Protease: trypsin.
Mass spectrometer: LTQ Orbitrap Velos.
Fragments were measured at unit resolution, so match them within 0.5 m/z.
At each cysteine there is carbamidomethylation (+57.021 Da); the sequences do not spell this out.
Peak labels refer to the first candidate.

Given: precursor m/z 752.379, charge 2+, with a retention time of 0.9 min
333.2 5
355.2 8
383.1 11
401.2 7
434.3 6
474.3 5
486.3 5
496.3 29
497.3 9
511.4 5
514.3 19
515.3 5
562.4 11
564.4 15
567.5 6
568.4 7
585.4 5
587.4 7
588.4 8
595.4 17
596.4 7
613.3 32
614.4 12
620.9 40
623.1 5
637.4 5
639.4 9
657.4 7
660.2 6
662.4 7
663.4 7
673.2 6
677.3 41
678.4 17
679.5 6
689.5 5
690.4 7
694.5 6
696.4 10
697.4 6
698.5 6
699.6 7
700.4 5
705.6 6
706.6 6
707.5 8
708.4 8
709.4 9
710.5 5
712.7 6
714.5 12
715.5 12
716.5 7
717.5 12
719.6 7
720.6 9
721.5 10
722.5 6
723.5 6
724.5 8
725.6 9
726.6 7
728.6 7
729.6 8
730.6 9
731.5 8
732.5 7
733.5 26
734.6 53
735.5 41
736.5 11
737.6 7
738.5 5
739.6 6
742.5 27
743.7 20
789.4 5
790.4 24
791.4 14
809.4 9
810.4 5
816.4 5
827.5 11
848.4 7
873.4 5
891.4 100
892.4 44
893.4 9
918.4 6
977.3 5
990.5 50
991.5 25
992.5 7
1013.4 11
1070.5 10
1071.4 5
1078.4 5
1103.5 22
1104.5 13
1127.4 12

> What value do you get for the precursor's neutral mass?
By the relation M = (m/z − 1.00728) × 2, M is 1502.743 Da.

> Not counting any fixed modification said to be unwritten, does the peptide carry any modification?
No, nothing to report.

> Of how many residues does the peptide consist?
14 residues in total.

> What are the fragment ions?
- 333.2: y3
- 383.1: b4-H2O
- 401.2: b4
- 434.3: y4
- 486.3: a5
- 496.3: b5-H2O
- 497.3: b5-H2O isotope
- 514.3: b5
- 515.3: b5 isotope
- 562.4: y5
- 585.4: a6
- 595.4: b6-H2O
- 596.4: b6-H2O isotope
- 613.3: b6
- 614.4: b6 isotope
- 677.3: y6
- 678.4: y6 isotope
- 696.4: b7-H2O
- 714.5: b7
- 790.4: y7
- 791.4: y7 isotope
- 809.4: b8-H2O
- 810.4: b8-H2O isotope
- 827.5: b8
- 873.4: y8-H2O
- 891.4: y8
- 892.4: y8 isotope
- 990.5: y9
- 991.5: y9 isotope
- 1070.5: b10
- 1071.4: b10 isotope
- 1103.5: y10
- 1104.5: y10 isotope

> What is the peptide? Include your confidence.
EGDVLVTLDQTDAK - almost certain

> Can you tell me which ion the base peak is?
m/z 891.4 is y8: the last 8 residues (TLDQTDAK), charge 1+.

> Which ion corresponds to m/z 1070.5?
The ion b10 gives the peak at m/z 1070.5; it corresponds to the first 10 residues (EGDVLVTLDQ), charge 1+.

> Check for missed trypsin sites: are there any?
Count: 0.

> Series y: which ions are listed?
y3, y4, y5, y6, y7, y8, y9 and y10.